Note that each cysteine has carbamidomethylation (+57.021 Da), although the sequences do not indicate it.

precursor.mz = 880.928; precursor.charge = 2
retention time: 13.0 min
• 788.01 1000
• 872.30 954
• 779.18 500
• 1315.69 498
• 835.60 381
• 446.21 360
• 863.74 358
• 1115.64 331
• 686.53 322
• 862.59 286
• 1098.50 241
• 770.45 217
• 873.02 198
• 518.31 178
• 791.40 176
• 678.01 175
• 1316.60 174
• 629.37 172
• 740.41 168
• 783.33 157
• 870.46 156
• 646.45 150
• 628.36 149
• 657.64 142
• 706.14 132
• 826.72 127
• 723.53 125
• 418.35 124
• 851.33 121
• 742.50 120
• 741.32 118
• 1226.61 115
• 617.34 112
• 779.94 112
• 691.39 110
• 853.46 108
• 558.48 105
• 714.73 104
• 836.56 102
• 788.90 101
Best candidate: RCEGRVEVEQKGQW
Conf.: 99%
Other contenders: none in contention
Mods: only the fixed ones
Formula: C73H117N25O24S
Monoisotopic mass: 1759.8424 Da
Share of listed intensity explained: 51%
Cleavages seen: 5 of 13
Protein: CD5 antigen-like (CD5L, O43866)
Position in protein: 32-45
Organism: Homo sapiens
Measured neutral mass: 1759.841 Da
Termini: one end was not made by the enzyme
Peak assignments:
• 788.01 1000 = ?
• 872.30 954 = precursor-H2O++
• 779.18 500 = b13++
• 1315.69 498 = y11
• 835.60 381 = ?
• 446.21 360 = b3
• 863.74 358 = ?
• 1115.64 331 = b9
• 686.53 322 = b11++
• 862.59 286 = ?
• 1098.50 241 = b9-NH3
• 770.45 217 = ?
• 873.02 198 = ?
• 518.31 178 = y4
• 791.40 176 = ?
• 678.01 175 = ?
• 1316.60 174 = y11 M+1
• 629.37 172 = y5-NH3
• 740.41 168 = b6-H2O
• 783.33 157 = ?
• 870.46 156 = b7-NH3
• 646.45 150 = y5
• 628.36 149 = y5-H2O
• 657.64 142 = ?
• 706.14 132 = ?
• 826.72 127 = ?
• 723.53 125 = ?
• 418.35 124 = a3
• 851.33 121 = ?
• 742.50 120 = ?
• 741.32 118 = ?
• 1226.61 115 = b10-NH3
• 617.34 112 = ?
• 779.94 112 = ?
• 691.39 110 = ?
• 853.46 108 = ?
• 558.48 105 = b9++
• 714.73 104 = ?
• 836.56 102 = ?
• 788.90 101 = ?

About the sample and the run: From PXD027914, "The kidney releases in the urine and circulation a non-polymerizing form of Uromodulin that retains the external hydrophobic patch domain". The sample was obtained from Homo sapiens. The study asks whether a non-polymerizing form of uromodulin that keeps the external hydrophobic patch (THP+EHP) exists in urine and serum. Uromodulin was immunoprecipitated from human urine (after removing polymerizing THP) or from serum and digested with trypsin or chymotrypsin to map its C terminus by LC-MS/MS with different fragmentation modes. Sample details: method: Orbitrap Fusion Lumos, chymotrypsin digest, CID. The peptides result from digestion with chymotrypsin. Spectra were acquired by CID fragmentation. The fragment scans are low resolution (about ±0.5 m/z).